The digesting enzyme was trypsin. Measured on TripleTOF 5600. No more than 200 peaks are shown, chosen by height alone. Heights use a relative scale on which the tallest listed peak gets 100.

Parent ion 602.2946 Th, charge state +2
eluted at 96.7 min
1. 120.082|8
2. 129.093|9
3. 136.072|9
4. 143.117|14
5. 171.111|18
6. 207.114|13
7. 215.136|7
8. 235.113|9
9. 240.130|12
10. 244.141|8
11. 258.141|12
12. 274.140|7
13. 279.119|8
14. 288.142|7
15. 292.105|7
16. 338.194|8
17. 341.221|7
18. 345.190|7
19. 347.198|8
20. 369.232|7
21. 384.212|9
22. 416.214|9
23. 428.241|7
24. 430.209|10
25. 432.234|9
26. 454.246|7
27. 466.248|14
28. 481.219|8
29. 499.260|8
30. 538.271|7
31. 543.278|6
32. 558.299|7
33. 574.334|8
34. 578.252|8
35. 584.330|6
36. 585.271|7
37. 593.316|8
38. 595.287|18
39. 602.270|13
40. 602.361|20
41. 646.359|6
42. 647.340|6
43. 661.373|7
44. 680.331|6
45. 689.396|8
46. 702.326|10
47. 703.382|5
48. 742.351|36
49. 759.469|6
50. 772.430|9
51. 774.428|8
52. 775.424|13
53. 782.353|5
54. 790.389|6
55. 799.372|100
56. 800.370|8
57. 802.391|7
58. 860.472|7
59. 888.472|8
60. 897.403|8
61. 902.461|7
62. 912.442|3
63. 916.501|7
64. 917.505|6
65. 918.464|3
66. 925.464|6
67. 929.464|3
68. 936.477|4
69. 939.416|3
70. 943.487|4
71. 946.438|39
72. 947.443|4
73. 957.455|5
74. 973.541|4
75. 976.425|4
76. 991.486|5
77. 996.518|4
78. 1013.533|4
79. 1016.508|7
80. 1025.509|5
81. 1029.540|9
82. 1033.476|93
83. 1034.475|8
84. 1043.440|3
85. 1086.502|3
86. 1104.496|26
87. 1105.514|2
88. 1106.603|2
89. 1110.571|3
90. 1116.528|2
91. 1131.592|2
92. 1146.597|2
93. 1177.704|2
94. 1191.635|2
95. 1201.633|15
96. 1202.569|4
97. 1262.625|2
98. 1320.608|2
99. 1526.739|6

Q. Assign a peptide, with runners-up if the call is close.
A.
1. VASFGFEQYR | 99%

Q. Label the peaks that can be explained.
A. y3+ (466.248) | y4+ (595.287) | y5+ (742.351) | y6+ (799.372) | y7+ (946.438) | y8+ (1033.476) | y9+ (1104.496) | b2+ (171.111) | b3+ (258.141) | y4-NH3+ (578.252) | y6-NH3+ (782.353) | y9-H2O+ (1086.502) | b3-H2O+ (240.130) | a2+ (143.117) | imm F (120.082) | y6+ M+1 (800.370) | y7+ M+1 (947.443) | y8+ M+1 (1034.475)

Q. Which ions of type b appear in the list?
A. b2 and b3.

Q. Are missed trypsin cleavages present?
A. No.

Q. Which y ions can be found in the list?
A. y3, y4, y5, y6, y7, y8 and y9.